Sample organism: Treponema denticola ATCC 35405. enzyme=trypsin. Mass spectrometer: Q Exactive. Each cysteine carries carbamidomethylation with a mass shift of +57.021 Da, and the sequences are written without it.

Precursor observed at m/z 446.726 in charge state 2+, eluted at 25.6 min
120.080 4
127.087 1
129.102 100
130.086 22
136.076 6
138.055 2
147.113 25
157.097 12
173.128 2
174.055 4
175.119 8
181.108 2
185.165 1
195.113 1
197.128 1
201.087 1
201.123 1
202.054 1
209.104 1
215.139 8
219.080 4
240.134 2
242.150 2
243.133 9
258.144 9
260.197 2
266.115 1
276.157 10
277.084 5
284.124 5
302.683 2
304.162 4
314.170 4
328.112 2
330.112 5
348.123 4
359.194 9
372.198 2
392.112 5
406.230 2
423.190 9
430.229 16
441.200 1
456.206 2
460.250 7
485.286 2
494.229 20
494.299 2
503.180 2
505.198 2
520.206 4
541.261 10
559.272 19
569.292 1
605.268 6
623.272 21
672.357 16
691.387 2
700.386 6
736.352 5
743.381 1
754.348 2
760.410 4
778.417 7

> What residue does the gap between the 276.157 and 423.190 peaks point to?
Subtraction gives 147.033, which matches the residue mass of methionine (M) with oxidation (147.035).

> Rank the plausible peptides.
1. GVIEAM[Oxidation]EK (very high, 99%)

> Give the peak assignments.
* 129.102 = a2
* 130.086 = y1-NH3
* 147.113 = y1
* 157.097 = b2
* 201.087 = int EA
* 215.139 = int IE-CO
* 219.080 = int AM[Oxidation]
* 243.133 = int IE
* 258.144 = y2-H2O
* 276.157 = y2
* 277.084 = int M[Oxidation]E
* 314.170 = int IEA
* 330.112 = int EAM[Oxidation]-H2O
* 348.123 = int EAM[Oxidation]
* 359.194 = y3-CH4SO
* 423.190 = y3
* 430.229 = y4-CH4SO
* 494.229 = y4
* 559.272 = y5-CH4SO
* 623.272 = y5
* 672.357 = y6-CH4SO
* 736.352 = y6

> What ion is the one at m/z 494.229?
Ion: y4. m/z: 494.229. Corresponds to the last 4 residues (AMEK), charge 1+.